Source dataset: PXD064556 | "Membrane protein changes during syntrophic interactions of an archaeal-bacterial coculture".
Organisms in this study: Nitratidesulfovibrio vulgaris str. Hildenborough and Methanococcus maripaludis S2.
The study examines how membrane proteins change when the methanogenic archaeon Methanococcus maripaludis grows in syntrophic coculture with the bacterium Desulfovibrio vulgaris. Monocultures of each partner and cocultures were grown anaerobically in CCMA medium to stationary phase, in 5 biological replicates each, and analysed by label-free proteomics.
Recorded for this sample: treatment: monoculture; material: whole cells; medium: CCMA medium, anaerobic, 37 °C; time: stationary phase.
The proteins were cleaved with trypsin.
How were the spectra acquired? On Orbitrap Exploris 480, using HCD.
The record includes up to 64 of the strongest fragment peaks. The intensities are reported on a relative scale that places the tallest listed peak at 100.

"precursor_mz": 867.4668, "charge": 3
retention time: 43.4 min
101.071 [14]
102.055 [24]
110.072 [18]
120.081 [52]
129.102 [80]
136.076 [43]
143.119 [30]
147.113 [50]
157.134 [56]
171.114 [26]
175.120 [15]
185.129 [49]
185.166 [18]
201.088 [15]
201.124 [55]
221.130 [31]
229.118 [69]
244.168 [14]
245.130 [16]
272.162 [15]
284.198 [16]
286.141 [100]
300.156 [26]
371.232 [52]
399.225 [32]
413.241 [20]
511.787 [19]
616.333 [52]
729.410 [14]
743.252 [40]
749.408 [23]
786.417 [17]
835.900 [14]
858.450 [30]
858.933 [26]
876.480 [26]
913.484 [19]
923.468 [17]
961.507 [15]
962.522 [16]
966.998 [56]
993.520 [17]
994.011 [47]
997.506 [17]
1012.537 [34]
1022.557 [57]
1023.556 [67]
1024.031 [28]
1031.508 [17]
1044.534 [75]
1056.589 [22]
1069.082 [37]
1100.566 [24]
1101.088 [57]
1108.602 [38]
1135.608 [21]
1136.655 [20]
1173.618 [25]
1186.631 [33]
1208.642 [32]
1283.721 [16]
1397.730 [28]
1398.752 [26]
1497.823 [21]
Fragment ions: 147.113 y1 +K, 616.333 y5, 729.410 y6 +I, 876.480 y7 +F, 923.468 y15²⁺, 966.998 y16²⁺ +S, 1023.556 y17²⁺ +L, 1108.602 y19²⁺ +GL, 1208.642 y21²⁺ +AE, 185.129 b2 +AI, 129.102 y1-H2O, 300.156 y5-NH3²⁺, 1012.537 b10-H2O, 157.134 a2, 284.198 internal-GLL, 371.232 internal-GLLS, 413.241 internal-EGLL, 101.071 immonium Q, 102.055 immonium E, 120.081 immonium F
Sequence: AIAEGLLSQFGFTNFKFIPDEKK (prob. 90%)
Chemical formula: C123H186N28O34
Calculated monoisotopic mass: 2599.3686 Da
Mass error: +3.8 ppm
Explained intensity: 37%
Cleavages seen: 9 of 22
Species: Methanococcus maripaludis
Measured neutral mass: 2599.379 Da
Order not fixed by the main ion series: A1-I2, A3-E4, G5-L6, Q9-K16, P19-K22